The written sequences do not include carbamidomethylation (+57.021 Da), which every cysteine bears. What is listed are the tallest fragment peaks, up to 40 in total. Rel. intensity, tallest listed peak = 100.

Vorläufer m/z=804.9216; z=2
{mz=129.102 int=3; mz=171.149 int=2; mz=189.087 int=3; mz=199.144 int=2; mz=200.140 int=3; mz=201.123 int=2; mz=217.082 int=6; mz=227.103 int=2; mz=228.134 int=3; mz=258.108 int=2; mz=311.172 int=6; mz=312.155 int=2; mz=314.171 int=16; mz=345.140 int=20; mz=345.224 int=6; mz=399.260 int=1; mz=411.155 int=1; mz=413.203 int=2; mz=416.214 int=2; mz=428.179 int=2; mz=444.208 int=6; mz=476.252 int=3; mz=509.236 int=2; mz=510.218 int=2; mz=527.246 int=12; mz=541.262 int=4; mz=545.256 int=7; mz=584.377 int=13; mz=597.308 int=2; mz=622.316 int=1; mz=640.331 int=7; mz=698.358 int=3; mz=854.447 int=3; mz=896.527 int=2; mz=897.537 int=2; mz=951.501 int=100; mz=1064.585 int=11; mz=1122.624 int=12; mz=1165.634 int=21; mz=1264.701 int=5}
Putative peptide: SEQVTIPGVTHDLGR, 0.99
Theoretical neutral mass: 1607.8267 Da | Mass error: +1.2 ppm | Intensity explained: 74% | Backbone bonds with an ion: 9 of 14 | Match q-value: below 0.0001 | Source protein: Putative Alpha/beta hydrolase fold (NVIE_007160, A0A060HI25) | Protein positions: 259-273 | Order taken from the database: S1-E2, G8-V9, H11-D12, L13-R15
Ions assigned:
951.501,y(9)
1165.634,y(11)
345.140,b(3)
527.246,b(5)-H2O
1064.585,y(10)
545.256,b(5)
640.331,b(6)-H2O
217.082,b(2)
444.208,b(4)
345.224,y(3)
1264.701,y(12)
476.252,y(9)++
854.447,y(8)
189.087,a(2)
200.140,internal QV-CO
228.134,internal QV
698.358,y(6)
258.108,internal EQ
201.123,internal VT
416.214,a(4)
597.308,y(5)

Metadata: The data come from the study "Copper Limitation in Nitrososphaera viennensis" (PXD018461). Organism(s): Nitrososphaera viennensis EN76. Sample conditions: strain: EN76; material: cells; treatment: copper limitation (TETA chelator); time: 13 days; extract: TRIzol protein extract. The protease used was trypsin. What were the spectra measured on? Q Exactive Plus. Fragment peaks have been charge-reduced to 1+ wherever their charge could be determined.